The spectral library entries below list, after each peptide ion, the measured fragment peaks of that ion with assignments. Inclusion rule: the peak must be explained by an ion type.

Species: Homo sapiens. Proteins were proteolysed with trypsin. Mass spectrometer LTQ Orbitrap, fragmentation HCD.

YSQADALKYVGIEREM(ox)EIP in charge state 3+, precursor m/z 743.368
116.071 972 y1
136.076 389 immonium Y
223.109 151 a2
251.103 113 b2
361.153 81 b3-H2O
379.162 73 b3
565.229 54 b5
636.263 78 b6
749.348 103 b7
877.454 65 b8
919.437 86 y7
935.951 83 b16++
980.971 58 y17-NH3++
991.482 57 b17-H2O++
991.967 65 b17-NH3++
1000.475 999 b17++
1023.498 82 b9-NH3
1040.502 127 b9
1057.016 469 b18++
1089.532 67 y9
Probability correct: 99%

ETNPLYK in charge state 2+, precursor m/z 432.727
129.103 231 y1-H2O
130.087 213 y1-NH3
136.076 516 immonium Y
147.113 351 y1
203.104 67 a2
213.089 187 b2-H2O
260.661 160 y4++
292.167 95 y2-H2O
310.178 901 y2
325.189 93 int NPL
327.133 175 b3-H2O
374.209 146 int PLY
423.262 180 y3
424.186 107 b4-H2O
520.316 999 y4
617.331 89 y5-NH3
634.359 225 y5
735.409 73 y6
Probability correct: 99%